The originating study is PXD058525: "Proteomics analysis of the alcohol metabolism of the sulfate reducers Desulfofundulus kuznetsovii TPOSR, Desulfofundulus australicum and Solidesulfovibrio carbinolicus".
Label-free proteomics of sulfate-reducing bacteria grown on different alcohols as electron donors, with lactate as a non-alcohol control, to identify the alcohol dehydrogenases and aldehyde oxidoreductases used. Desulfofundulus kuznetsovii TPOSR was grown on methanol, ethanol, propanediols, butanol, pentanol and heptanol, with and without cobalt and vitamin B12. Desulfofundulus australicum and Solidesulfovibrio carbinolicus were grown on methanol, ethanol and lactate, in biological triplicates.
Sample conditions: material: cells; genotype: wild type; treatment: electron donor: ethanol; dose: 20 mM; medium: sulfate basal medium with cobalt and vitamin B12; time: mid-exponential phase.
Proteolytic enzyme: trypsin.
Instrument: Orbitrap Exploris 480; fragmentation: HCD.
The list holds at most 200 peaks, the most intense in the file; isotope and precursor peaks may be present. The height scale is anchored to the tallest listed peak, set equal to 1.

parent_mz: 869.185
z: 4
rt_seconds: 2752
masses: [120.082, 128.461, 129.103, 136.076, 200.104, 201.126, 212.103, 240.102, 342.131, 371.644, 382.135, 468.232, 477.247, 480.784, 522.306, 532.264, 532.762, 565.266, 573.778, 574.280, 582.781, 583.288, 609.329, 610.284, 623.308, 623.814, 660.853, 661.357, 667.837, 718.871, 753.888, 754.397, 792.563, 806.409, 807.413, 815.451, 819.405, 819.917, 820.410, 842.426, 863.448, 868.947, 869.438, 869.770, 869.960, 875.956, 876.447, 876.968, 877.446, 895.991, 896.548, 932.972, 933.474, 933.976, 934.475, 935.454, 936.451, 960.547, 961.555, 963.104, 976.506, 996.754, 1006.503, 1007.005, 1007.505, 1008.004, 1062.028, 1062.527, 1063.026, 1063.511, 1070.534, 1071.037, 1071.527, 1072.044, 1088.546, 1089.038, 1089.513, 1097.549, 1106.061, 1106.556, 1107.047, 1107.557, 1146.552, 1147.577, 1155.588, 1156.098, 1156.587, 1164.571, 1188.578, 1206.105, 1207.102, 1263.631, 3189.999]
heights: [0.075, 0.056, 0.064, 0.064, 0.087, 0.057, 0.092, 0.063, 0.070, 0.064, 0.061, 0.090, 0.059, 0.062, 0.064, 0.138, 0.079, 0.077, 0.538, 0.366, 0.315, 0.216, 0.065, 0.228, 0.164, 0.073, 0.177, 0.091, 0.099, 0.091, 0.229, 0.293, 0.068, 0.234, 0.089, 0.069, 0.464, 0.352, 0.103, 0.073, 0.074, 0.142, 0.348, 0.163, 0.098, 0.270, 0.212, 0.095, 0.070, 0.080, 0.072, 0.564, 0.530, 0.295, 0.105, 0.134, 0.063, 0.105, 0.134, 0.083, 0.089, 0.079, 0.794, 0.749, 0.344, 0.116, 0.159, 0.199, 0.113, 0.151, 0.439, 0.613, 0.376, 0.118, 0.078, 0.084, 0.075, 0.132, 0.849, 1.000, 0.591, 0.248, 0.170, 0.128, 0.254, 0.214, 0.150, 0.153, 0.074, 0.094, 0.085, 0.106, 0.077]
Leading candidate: TEIHEPVEQTVAQFNLMADEVGRVEEIYAR [very likely, 90%]
Modifications: none
Molecular formula: C151H237N41O51S
Bond coverage: 14 of 29
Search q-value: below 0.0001
From protein: Methyl-accepting chemotaxis protein (C3Y92_09005, A0A4P6HKB3)
Peak assignments:
- immonium F, 120.082
- immonium Y, 136.076
- internal-AQ, 200.104
- internal-TV, 201.126
- b8++, 468.232
- internal-IHEP, 477.247
- y4, 522.306
- b9++, 532.264
- b9++ 13C, 532.762
- b10-H2O++, 573.778
- b10-H2O++ 13C, 574.280
- b10++, 582.781
- b5, 610.284
- b11-H2O++, 623.308
- b11-H2O++ 13C, 623.814
- y11++, 660.853
- y11++ 13C, 661.357
- b12++, 667.837
- y13++, 753.888
- b7, 806.409
- b7 13C, 807.413
- y14++, 819.405
- y15++, 875.956
- y16++, 932.972
- y16++ 13C, 933.474
- y16++ 13C2, 933.976
- y16++ 13C3, 934.475
- b8, 935.454
- b8 13C, 936.451
- y17++, 1006.503
- y17++ 13C, 1007.005
- y17++ 13C2, 1007.505
- y17++ 13C3, 1008.004
- y18-NH3++, 1062.028
- y18-NH3++ 13C, 1062.527
- y18-NH3++ 13C2, 1063.026
- b9, 1063.511
- y18++, 1070.534
- y18++ 13C, 1071.037
- y19-NH3++, 1097.549
- y19++, 1106.061
- y19++ 13C, 1106.556
- b10-H2O, 1146.552
- y20++, 1155.588
- y20++ 13C, 1156.098
- b10, 1164.571
- y21++, 1206.105
- b11, 1263.631